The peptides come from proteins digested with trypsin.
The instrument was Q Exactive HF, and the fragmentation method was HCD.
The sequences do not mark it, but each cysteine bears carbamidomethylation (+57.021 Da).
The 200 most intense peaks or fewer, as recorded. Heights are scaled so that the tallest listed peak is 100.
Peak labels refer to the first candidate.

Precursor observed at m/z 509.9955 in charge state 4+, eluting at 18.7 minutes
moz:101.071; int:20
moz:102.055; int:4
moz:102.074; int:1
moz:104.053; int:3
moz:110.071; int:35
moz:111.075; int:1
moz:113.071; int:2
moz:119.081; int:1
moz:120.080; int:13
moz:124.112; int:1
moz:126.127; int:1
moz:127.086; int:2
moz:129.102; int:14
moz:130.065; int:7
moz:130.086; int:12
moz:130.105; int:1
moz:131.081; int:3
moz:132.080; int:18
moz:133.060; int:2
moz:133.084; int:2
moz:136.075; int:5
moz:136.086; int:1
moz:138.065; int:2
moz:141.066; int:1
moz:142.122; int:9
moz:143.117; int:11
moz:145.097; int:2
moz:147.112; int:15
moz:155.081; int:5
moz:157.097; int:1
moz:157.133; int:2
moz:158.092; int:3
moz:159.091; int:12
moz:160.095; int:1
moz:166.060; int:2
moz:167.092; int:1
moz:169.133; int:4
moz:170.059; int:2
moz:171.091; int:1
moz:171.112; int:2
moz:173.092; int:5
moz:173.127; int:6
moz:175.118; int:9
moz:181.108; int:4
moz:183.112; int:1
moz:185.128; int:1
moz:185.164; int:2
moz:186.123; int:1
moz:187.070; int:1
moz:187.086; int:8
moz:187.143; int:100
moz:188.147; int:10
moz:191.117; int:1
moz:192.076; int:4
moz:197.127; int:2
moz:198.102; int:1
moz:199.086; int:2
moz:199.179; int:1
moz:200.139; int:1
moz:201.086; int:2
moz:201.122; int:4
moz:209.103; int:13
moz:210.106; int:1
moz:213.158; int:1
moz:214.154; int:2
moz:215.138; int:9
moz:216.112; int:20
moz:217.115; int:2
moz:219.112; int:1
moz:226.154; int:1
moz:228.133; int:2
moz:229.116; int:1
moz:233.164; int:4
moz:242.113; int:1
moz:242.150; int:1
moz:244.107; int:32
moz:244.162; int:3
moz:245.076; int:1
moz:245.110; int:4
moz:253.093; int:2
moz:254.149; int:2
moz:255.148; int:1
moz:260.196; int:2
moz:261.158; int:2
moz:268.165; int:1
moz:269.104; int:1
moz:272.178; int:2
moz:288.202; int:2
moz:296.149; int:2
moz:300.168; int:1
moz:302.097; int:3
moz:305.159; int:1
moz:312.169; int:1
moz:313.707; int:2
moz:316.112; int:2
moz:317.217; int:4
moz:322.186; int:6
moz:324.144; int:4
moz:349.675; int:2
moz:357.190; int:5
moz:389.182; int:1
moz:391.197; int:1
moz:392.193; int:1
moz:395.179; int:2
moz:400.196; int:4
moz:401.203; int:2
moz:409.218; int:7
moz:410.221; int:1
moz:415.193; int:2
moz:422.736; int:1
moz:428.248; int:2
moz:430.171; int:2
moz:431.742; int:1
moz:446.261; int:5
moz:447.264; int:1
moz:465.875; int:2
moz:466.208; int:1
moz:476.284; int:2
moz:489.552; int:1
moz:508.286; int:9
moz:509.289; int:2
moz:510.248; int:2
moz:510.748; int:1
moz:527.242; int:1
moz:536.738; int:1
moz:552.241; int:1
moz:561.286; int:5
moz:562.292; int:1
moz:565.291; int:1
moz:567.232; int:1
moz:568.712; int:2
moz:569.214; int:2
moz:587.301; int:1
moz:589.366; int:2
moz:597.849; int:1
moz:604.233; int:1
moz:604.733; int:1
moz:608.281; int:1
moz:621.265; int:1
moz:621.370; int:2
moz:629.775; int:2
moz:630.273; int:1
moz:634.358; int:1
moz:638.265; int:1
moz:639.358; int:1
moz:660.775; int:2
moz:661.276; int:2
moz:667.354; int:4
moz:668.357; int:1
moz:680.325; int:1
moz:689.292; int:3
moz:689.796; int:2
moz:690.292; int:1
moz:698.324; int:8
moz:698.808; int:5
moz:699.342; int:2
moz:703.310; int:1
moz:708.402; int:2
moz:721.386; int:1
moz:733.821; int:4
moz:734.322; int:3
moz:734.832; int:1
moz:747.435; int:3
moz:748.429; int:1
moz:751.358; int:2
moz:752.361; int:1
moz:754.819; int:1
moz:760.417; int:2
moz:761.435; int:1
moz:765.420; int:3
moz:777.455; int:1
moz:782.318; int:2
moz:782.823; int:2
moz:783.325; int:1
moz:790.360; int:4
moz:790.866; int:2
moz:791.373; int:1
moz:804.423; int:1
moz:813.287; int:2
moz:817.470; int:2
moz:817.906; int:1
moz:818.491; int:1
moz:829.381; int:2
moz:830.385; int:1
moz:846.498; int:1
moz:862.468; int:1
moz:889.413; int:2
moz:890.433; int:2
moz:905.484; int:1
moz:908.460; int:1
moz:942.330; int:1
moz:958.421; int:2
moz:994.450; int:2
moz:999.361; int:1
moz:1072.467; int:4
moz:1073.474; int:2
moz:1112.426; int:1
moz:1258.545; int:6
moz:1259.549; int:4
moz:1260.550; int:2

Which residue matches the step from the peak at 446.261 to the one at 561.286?
Between the peaks lies a gap of 115.025, matching aspartate (D), for which the residue mass is 115.027.

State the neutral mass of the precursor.
M = (m/z − 1.00728) × 4 = 2035.953 Da.

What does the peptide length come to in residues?
The peptide has 17 residues.

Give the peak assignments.
y1 = 147.112 | y2 = 260.196 | y3 = 317.217 | y4 = 446.261 | y5 = 561.286 | y6^2 = 349.675 | y7 = 829.381 | y7^2 = 415.193 | y8 = 958.421 | y9 = 1072.467 | y9^2 = 536.738 | y10 = 1258.545 | y10^2 = 629.775 | y11^3 = 465.875 | y12^2 = 733.821 | y12^3 = 489.552 | y13^2 = 790.360 | y13^3 = 527.242 | y15^3 = 608.281 | b2 = 215.138 | y1-H2O = 129.102 | y1-NH3 = 130.086 | y4-H2O = 428.248 | y6-H2O = 680.325 | y10-NH3^2 = 621.265 | y11-H2O^2 = 689.292 | b2-H2O = 197.127 | b3-H2O = 254.149 | a2 = 187.143 | a3 = 244.162 | internal-IG-CO = 143.117 | internal-IA-CO = 157.133 | internal-IG = 171.112 | internal-AH-CO = 181.108 | internal-IA = 185.128 | internal-EG = 187.070 | internal-AH = 209.103 | internal-GW-CO = 216.112 | internal-GW = 244.107 | internal-DE = 245.076 | internal-HD = 253.093 | internal-MH = 269.104 | internal-HW-CO = 296.149 | internal-WI = 300.168 | internal-DEG = 302.097 | internal-IAH = 322.186 | internal-HW = 324.144 | internal-IGW = 357.190 | internal-AHW = 395.179 | internal-WNE = 430.171 | internal-HWNE = 567.232 | imm. E = 102.055 | imm. M = 104.053 | imm. H = 110.071 | imm. W = 159.091 | imm. H iso1 = 111.075 | y1-H2O iso1 = 130.105 | imm. W iso1 = 160.095 | a2 iso1 = 188.147 | internal-AH iso1 = 210.106 | internal-GW-CO iso1 = 217.115 | internal-GW iso1 = 245.110 | y4 iso1 = 447.264 | y11^3 iso1 = 466.208 | y5 iso1 = 562.292 | y10^2 iso1 = 630.273 | y11-H2O^2 iso1 = 689.796 | y11-H2O^2 iso2 = 690.292 | y12^2 iso1 = 734.322 | y13^2 iso1 = 790.866 | y13^2 iso2 = 791.373 | y7 iso1 = 830.385 | y9 iso1 = 1073.474 | y10 iso1 = 1259.549 | y10 iso2 = 1260.550

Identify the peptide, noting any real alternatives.
TIGWIAHWNEMHDEGIK (0.99)